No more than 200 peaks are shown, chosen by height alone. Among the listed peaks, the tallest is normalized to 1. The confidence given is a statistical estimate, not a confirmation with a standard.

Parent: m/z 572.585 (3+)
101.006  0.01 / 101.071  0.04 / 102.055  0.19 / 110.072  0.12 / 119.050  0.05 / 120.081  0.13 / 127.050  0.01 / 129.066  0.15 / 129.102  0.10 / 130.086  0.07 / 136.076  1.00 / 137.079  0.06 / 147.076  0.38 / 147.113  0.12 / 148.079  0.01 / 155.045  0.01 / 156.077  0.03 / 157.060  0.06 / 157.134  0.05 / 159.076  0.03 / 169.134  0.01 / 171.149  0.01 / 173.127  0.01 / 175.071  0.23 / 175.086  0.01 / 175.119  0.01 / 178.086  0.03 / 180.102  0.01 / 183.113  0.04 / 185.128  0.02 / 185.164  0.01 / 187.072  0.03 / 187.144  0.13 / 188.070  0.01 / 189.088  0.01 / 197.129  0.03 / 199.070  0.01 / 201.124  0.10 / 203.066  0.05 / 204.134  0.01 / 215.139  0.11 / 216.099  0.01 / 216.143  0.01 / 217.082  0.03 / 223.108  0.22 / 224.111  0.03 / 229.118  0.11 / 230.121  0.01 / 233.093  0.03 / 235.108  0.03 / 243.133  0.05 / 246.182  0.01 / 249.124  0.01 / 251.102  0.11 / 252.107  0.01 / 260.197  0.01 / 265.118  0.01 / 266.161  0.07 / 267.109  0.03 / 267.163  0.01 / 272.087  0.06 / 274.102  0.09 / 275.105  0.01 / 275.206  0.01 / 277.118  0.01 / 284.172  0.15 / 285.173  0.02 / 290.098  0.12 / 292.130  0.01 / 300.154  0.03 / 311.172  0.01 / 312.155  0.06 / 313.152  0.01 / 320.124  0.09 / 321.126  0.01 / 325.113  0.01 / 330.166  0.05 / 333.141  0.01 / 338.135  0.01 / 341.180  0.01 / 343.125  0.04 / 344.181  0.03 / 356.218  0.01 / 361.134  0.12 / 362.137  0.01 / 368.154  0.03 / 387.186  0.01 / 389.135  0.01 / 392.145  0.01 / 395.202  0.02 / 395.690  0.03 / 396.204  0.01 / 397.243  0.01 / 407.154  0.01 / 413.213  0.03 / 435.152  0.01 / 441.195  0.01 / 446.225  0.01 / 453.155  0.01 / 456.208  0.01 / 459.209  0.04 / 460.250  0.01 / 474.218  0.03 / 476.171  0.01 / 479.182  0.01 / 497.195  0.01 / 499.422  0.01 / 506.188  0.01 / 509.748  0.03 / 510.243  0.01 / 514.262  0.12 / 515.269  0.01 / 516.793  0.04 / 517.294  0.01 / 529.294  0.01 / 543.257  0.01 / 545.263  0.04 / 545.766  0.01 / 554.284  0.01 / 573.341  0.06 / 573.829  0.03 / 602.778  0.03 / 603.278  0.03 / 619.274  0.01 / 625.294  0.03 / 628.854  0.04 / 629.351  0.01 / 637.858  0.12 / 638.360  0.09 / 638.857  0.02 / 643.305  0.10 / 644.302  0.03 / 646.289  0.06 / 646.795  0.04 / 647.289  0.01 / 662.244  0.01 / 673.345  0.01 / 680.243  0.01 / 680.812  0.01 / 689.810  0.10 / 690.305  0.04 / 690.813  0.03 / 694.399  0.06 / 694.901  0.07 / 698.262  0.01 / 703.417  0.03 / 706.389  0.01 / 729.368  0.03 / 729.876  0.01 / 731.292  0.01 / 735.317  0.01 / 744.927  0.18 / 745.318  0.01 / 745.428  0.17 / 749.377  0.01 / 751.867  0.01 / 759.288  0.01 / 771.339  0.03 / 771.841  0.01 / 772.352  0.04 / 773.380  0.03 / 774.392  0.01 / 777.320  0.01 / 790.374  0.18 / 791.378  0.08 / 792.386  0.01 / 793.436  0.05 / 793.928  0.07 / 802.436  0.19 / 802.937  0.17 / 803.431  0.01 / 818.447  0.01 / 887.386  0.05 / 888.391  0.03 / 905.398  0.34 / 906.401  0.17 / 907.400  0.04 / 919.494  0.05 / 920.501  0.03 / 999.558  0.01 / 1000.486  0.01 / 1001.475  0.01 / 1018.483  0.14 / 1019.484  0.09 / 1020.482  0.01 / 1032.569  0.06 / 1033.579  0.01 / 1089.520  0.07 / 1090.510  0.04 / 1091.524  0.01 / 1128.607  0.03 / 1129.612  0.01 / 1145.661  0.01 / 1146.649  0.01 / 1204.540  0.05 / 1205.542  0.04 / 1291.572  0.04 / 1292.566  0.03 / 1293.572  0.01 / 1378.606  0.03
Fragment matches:
E immonium 102.06
H immonium 110.07
F immonium 120.08
y1-18 129.10
y1-17 130.09
Y immonium 136.08
Y immonium M+1 137.08
a2 147.08
y1 147.11
a2 M+1 148.08
b2-18 157.06
internal AL-28 157.13
internal DA-28 159.08
b2 175.07
internal AL 185.13
internal DA 187.07
internal LD-28 201.12
internal SD 203.07
internal SY-28 223.11
internal SY-28 M+1 224.11
internal LD 229.12
internal LD M+1 230.12
internal SY-18 233.09
y4-17^2 249.12
internal SY 251.10
internal SY M+1 252.11
y2-18 266.16
internal EH 267.11
y2-18 M+1 267.16
internal SSD-18 272.09
internal SDA 274.10
internal SDA M+1 275.11
internal FE 277.12
y2 284.17
y2 M+1 285.17
internal SSD 290.10
internal DAL 300.15
y5-18^2 313.15
b3-18 320.12
b3-18 M+1 321.13
b3 338.14
internal SSDA 361.13
internal SSDA M+1 362.14
internal TEH 368.15
internal SDAL 387.19
internal DFE 392.15
y3-18 395.20
y6^2 395.69
y3-18 M+1 396.20
b4-18 407.15
y3 413.21
y8^2 509.75
y4 514.26
y4 M+1 515.27
y9^2 545.26
y9^2 M+1 545.77
y10^2 602.78
y10^2 M+1 603.28
y5-18 625.29
y5 643.31
y5 M+1 644.30
y11^2 646.29
y11^2 M+1 646.80
y12^2 689.81
y12^2 M+1 690.31
y12^2 M+2 690.81
b7 698.26
y13^2 771.34
y13^2 M+1 771.84
y6 790.37
y6 M+1 791.38
y6 M+2 792.39
y7-18 887.39
y7-18 M+1 888.39
y7 905.40
y7 M+1 906.40
y7 M+2 907.40
y8 1018.48
y8 M+1 1019.48
y8 M+2 1020.48
y9 1089.52
y10 1204.54
y10 M+1 1205.54
y11 1291.57
y11 M+1 1292.57
y11 M+2 1293.57
y12 1378.61
Sequences that fit:
1. SSYSSDALDFETEHK (0.99)
PTMs: none
Formula: C73H106N18O30
Species: Homo sapiens
Neutral mass: 1714.733 Da
Order taken from the database: none

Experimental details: Species of origin: Homo sapiens. Sample details: method: Q Exactive, LC-MS/MS. MS2 fragmentation method: HCD.